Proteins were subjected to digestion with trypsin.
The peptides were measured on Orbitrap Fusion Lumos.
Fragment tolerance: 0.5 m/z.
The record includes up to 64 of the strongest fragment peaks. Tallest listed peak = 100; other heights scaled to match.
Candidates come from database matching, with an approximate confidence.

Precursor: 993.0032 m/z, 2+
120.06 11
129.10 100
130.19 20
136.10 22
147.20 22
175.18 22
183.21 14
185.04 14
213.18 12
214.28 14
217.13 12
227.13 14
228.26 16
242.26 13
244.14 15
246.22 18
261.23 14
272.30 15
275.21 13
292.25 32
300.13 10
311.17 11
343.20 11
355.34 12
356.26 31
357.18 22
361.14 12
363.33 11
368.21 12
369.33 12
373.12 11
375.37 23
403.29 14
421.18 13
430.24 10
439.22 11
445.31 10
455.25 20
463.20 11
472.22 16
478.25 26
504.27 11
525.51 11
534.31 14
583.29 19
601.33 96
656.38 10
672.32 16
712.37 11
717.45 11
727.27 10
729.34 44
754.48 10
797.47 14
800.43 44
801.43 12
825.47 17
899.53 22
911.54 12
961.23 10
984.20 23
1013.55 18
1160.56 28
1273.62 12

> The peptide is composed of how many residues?
18 amino acid residues.

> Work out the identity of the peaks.
- 147.20: y1 +K
- 246.22: y2 +V
- 375.37: y3 +E
- 504.27: y4 +E
- 601.33: y5 +P
- 672.32: y6 +A
- 729.34: y7 +G
- 800.43: y8 +A
- 899.53: y9 +V
- 1013.55: y10 +N
- 1160.56: y11 +F
- 1273.62: y12 +I
- 754.48: y14^2 +SF
- 292.25: b2 +YK
- 363.33: b3 +A
- 478.25: b4 +D
- 712.37: b6 +SF
- 825.47: b7 +I
- 129.10: y1-H2O
- 228.26: y2-H2O
- 583.29: y5-H2O
- 275.21: b2-NH3
- 797.47: a7
- 984.20: precursor-H2O^2
- 120.06: Imm-F
- 801.43: y8+i

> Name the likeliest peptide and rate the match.
YKADSFIFNVAGAPEEVK
ID confidence: firm, 99%
Other candidates: none found

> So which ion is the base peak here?
The peak at m/z 129.10 is y1-H2O: the last residue (K), charge 1+ after loss of water.

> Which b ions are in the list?
b2, b3, b4, b6 and b7.